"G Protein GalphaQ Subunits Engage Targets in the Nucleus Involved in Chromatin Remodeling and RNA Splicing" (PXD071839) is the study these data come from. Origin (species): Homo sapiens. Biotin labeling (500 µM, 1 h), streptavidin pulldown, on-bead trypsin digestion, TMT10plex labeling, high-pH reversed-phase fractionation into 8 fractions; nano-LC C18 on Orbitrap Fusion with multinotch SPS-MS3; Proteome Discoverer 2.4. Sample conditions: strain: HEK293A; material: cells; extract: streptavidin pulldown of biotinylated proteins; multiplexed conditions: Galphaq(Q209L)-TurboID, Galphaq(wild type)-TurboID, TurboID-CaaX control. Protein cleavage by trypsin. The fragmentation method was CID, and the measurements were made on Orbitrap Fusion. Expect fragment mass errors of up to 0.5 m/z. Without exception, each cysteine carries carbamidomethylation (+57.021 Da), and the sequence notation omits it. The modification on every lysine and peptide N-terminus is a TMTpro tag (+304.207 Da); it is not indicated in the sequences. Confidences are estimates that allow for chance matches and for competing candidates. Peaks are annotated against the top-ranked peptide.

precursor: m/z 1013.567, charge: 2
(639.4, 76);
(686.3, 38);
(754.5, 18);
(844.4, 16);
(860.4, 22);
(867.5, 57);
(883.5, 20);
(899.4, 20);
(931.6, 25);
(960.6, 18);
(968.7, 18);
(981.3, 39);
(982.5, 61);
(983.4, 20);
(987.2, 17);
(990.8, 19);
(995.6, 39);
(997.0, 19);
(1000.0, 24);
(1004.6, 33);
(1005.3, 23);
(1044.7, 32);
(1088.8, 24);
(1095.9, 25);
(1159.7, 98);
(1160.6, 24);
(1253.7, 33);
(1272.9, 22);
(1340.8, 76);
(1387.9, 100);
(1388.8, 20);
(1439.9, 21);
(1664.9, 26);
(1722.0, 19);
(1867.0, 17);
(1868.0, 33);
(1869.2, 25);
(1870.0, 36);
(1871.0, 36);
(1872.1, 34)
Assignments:
639.4  y3
686.3  b4
754.5  y4
860.4  b6
867.5  y5
931.6  b7
982.5  y6
983.4  y6 M+1
1004.6  p-18^2
1044.7  b8
1159.7  b9
1160.6  b9 M+1
1253.7  y9
1272.9  b10
1340.8  y10
1387.9  b11
1388.8  b11 M+1
1439.9  y11
1664.9  y13
Plausible peptides:
- GPQVSSALN(+0.98)LDTSK 99%
Molecular formula: C75[13C]14H150N18[15N]4O30; Theoretical neutral mass: 2025.1239 Da; Matched intensity: 61%; Cleavages seen: 10 of 13; From protein: Neuroblast differentiation-associated protein AHNAK (AHNAK, Q09666); Position in protein: 5599-5612; Protein's organism: Homo sapiens; Precursor neutral mass: 2025.119 Da; Order not fixed by the main ion series: P2-Q3, T12-K14